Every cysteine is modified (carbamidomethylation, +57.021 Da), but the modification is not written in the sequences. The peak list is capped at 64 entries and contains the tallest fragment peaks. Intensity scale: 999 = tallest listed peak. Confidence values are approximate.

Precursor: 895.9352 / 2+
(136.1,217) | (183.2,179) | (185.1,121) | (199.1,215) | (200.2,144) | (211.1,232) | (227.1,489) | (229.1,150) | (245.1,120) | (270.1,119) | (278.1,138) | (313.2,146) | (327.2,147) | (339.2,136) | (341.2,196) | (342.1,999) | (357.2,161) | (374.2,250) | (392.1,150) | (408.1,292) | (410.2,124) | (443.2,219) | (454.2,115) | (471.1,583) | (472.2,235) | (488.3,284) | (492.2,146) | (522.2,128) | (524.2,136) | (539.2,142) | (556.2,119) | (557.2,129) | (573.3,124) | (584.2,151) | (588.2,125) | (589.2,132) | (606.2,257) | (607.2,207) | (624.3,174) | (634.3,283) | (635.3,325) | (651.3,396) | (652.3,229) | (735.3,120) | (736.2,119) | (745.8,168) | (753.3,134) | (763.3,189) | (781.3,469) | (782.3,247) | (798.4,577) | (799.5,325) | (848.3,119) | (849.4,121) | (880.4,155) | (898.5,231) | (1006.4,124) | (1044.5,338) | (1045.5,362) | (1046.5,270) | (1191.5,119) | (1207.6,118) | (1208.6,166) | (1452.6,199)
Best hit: IPEDEYFVFYNNLK [confident]
Mods: none
Theoretical neutral mass: 1789.8563 Da
Error: -0.3 ppm
Bonds covered: 7 of 13
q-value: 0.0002
Residues the ladder does not order: I1-P2, E3-E5, F7-V8, N12-K14
Annotated peaks: imm. Y (136.1); a2 (183.2); b2 (211.1); y3-NH3 (357.2); y3 (374.2); y4 (488.3); a5 (556.2); b5 (584.2); y5-NH3 (634.3); y5 (651.3); y6 (798.4); y6 M+1 (799.5); y8 (1044.5); y9 (1207.6)

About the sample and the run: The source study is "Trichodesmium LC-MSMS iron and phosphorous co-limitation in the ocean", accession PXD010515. Sample from Trichodesmium erythraeum IMS101. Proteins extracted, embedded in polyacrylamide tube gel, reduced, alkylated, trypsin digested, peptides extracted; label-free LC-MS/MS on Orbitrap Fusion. Conditions of this sample: strain: IMS101. Digestion: trypsin. Measured on Orbitrap Fusion. Expect fragment mass errors of up to 0.5 m/z.